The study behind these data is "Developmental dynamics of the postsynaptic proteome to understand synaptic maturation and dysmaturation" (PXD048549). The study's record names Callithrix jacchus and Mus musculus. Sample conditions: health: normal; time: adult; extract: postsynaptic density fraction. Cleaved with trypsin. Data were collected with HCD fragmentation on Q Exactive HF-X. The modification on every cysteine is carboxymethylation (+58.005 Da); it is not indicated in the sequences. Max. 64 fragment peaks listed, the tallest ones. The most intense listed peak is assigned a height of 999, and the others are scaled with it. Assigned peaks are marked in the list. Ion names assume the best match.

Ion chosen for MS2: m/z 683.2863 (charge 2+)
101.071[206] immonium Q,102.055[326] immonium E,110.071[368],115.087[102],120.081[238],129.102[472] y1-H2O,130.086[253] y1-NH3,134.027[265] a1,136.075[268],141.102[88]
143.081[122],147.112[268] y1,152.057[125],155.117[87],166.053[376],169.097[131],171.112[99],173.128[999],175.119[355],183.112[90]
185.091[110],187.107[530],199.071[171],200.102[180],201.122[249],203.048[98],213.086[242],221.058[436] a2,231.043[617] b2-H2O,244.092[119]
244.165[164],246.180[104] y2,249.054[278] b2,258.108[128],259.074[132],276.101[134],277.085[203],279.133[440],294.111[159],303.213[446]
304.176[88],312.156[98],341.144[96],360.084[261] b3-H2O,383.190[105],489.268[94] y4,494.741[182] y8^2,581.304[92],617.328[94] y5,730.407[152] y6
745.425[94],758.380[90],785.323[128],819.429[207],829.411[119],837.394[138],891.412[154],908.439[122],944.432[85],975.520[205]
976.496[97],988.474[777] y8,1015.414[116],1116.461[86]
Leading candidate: CSEPCLQNEVK (confidence 99%)
Modifications: only the fixed ones | Chemical formula: C54H88N14O23S2 | Calculated monoisotopic mass: 1364.5588 Da | Error: -0.6 ppm | Share of listed intensity explained: 35% | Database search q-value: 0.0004 | Residues the ladder does not order: C1-S2, P4-C5, N8-E9